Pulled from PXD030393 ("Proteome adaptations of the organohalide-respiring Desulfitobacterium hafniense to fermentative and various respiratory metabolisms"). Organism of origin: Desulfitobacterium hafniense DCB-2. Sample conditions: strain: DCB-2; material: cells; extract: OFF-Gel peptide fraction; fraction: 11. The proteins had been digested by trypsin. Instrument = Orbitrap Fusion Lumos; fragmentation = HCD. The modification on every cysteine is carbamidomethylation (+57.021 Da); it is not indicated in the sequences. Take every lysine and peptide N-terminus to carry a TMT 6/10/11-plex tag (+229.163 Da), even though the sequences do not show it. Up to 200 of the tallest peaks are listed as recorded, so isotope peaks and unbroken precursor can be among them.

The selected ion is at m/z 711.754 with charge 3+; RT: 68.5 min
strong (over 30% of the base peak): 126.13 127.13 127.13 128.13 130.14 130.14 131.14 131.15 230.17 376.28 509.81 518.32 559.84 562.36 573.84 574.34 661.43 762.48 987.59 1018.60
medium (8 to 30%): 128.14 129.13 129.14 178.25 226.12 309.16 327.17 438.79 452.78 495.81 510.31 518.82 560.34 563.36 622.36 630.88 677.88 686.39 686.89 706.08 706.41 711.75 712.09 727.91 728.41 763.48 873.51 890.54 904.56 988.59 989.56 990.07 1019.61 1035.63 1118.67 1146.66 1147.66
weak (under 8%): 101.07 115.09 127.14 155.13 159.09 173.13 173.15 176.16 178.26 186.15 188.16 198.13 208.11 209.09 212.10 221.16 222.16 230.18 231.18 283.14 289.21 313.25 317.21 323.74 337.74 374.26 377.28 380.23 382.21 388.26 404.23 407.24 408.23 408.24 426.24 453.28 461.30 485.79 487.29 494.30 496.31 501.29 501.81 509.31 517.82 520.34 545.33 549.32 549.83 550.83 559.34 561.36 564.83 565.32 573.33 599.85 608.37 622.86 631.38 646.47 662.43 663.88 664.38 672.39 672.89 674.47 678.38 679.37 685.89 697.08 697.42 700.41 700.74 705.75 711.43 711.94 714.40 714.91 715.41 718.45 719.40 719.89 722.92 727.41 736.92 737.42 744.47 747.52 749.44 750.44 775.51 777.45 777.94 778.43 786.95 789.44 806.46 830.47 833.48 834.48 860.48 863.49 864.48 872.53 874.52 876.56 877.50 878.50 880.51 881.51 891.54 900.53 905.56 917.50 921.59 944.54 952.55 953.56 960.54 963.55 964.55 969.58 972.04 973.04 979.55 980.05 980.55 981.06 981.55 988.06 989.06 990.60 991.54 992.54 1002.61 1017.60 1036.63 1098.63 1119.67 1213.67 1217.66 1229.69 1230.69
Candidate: SKTENQPQTVWK
Estimated confidence: confident
Calculated monoisotopic mass: 2132.2198 Da
Intensity explained: 73%
Bond coverage: 11 of 11
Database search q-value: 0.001
Source protein: DUF7479 domain-containing protein (Dhaf_3144, B8G1B4)
Position in protein: 2-13
Protein's organism: Desulfitobacterium hafniense
Neutral mass: 2132.240 Da
Ion assignments:
  128.13 reporter
  562.36 y2
  127.13 reporter
  127.13 reporter
  573.84 b6^2+
  230.17 whole tag
  987.59 y6
  376.28 y1
  130.14 reporter
  762.48 y4
  126.13 reporter
  131.15 reporter
  131.14 reporter
  509.81 b5^2+
  661.43 y3
  130.14 reporter
  1018.60 b5
  574.34 b6^2+ iso1
  1146.66 b6
  128.14 reporter
  452.78 b4^2+
  712.09 prec^3+ iso1
  988.59 y6 iso1
  129.14 reporter
  226.12 int QP
  706.41 prec-NH3^3+ iso1
  129.13 reporter
  563.36 y2 iso1
  1118.67 a6
  686.39 b8^2+
  711.75 prec^3+
  763.48 y4 iso1
  510.31 b5^2+ iso1
  686.89 b8^2+ iso1
  873.51 y5-NH3
  706.08 prec-NH3^3+
  728.41 b9-NH3^2+
  890.54 y5
  1019.61 b5 iso1
  904.56 b4
  327.17 int PQT
  727.91 b9-H2O^2+
  309.16 int PQT-H2O
  622.36 b7^2+
  1147.66 b6 iso1
  677.88 b8-NH3^2+
  1119.67 a6 iso1
  736.92 b9^2+
  159.09 immonium W
  565.32 b6-NH3^2+
  662.43 y3 iso1
  876.56 a4
  453.28 b4^2+ iso1
  990.60 a5
  891.54 y5 iso1
  317.21 b1
  377.28 y1 iso1
  1098.63 y7-NH3
  198.13 int QP-CO
  564.83 b6-H2O^2+
  674.47 b2
  775.51 b3
  874.52 y5-NH3 iso1
  737.42 b9^2+ iso1
  747.52 a3
  388.26 b3^2+
  905.56 b4 iso1
  494.30 y6^2+
  101.07 immonium Q
  501.29 b5-NH3^2+
  744.47 y4-H2O
  969.58 y6-H2O
  485.79 y6-NH3^2+
  127.14 reporter
  646.47 a2
  622.86 b7^2+ iso1
  1229.69 y8
  289.21 a1
  705.75 prec-H2O^3+
  678.38 b8-NH3^2+ iso1
  549.32 y7-H2O^2+
  777.45 b10-H2O^2+
  231.18 whole tag iso1
  545.33 y2-NH3
  872.53 y5-H2O
  426.24 int PQTV
  1230.69 y8 iso1
  337.74 b2^2+
  777.94 b10-NH3^2+
  778.43 b10-NH3^2+ iso1
  549.83 y7-H2O^2+ iso1